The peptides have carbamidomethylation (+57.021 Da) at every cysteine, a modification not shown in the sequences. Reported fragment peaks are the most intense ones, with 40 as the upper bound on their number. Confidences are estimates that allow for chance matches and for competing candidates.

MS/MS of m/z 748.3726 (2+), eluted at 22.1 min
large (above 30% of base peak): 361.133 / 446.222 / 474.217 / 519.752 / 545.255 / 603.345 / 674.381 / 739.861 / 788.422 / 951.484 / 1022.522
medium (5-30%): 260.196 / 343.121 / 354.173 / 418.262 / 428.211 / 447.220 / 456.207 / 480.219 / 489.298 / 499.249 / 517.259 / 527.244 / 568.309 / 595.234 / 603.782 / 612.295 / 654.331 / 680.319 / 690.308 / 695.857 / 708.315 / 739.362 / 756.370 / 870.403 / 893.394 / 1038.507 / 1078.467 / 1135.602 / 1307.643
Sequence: STGDIAYNANASAIK (prob. 0.99)
Mods: none
Molecular formula: C63H102N18O24
Mass error: -0.5 ppm
Neutral mass: 1494.731 Da
Peak assignments:
y8 788.422
y10 1022.522
y9 951.484
b4 361.133
b5 474.217
b6 545.255
y7 674.381
y6 603.345
precursor-17(2+) 739.861
a5 446.222
precursor-18(2+) 739.362
b7 708.315
b6-18 527.244
y5 489.298
y13(2+) 654.331
b9 893.394
b7-18 690.308
y11 1135.602
y2 260.196
b4-18 343.121
y4 418.262
y11(2+) 568.309
a7 680.319
a6 517.259
y14-18(2+) 695.857
b11 1078.467
y13 1307.643
b5-18 456.207

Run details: The sample is from Mycobacterium phage Bxb1. The sample: material: purified phage particles; extract: SDS lysate, S-trap tryptic digest. Protease: trypsin. Instrument used: timsTOF Pro 2.